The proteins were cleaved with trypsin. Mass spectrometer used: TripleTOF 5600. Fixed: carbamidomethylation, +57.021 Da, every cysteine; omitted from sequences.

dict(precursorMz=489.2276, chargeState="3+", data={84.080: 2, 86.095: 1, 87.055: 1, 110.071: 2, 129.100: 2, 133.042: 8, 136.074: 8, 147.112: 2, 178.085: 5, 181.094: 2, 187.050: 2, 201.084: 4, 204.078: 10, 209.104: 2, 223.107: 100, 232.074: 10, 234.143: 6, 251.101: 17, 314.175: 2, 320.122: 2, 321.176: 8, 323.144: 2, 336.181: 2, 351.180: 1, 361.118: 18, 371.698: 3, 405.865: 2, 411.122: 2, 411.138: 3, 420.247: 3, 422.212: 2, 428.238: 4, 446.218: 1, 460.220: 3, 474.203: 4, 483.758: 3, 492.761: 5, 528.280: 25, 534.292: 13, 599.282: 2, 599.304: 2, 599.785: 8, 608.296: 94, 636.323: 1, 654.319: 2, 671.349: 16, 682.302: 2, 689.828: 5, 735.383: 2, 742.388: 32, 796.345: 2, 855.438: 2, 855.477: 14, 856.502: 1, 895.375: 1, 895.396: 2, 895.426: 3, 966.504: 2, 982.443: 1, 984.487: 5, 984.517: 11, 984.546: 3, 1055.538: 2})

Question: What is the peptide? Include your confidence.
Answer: SYCAEIAHNVSSK (0.99)

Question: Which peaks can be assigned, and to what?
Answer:
223.107 → a2
608.296 → y11 2+
742.388 → y7
528.280 → y10 2+
361.118 → CAE internal
251.101 → b2
671.349 → y6
855.477 → y8
534.292 → y5
984.517 → y9
232.074 → CA internal
136.074 → imm Y
599.785 → y11-NH3 2+
321.176 → y3
234.143 → y2
492.761 → y9 2+
689.828 → y12 2+
474.203 → CAEI internal
428.238 → y8 2+
411.138 → b3
483.758 → y9-H2O 2+
420.247 → y4
371.698 → y7 2+
460.220 → y12 3+
599.282 → y11-H2O 2+
1055.538 → y10
405.865 → y11 3+
336.181 → y6 2+
966.504 → y9-H2O
209.104 → AH internal
654.319 → y6-NH3
84.080 → imm K-NH3
147.112 → y1
314.175 → AEI internal
110.071 → imm H
87.055 → imm N
86.095 → imm L/I
351.180 → HNV internal